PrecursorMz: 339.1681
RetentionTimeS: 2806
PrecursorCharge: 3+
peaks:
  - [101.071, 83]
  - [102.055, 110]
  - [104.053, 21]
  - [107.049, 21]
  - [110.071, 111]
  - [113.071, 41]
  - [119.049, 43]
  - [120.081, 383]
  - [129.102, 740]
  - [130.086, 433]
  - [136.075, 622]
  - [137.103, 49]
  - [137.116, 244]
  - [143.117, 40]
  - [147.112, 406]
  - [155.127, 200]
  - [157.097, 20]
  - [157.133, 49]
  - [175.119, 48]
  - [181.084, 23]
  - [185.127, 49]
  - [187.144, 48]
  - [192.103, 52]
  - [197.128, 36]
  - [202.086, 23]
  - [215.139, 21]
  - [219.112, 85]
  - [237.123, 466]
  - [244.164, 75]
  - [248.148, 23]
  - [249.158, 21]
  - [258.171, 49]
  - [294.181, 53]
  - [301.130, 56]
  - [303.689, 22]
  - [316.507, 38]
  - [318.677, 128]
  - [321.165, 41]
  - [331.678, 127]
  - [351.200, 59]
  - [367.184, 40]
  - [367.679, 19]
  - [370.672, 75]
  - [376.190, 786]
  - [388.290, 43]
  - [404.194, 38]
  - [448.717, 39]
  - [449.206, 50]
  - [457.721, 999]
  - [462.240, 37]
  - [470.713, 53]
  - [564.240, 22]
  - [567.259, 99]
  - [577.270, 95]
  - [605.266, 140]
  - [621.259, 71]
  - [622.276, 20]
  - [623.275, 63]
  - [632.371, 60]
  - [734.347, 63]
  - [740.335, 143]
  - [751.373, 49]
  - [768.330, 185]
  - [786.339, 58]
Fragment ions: 147.112 y1 | 294.181 y2 | 351.200 y3 | 318.677 y5^2 | 751.373 y6 | 376.190 y6^2 | 457.721 y7^2 | 129.102 y1-H2O | 130.086 y1-NH3 | 734.347 y6-NH3 | 367.184 y6-H2O^2 | 367.679 y6-NH3^2 | 448.717 y7-H2O^2 | 449.206 y7-NH3^2 | 237.123 a2 | 564.240 int YDRE | 102.055 E immonium | 120.081 F immonium | 136.075 Y immonium
Call: TYDREGFK - 99%
Mods: none
Monoisotopic mass: 1014.4771 Da
Error: +5.3 ppm
Intensity explained: 65%
Observed mass: 1014.482 Da

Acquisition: Sample origin: Homo sapiens. Proteolytic enzyme: trypsin. Peptide fragmentation: HCD.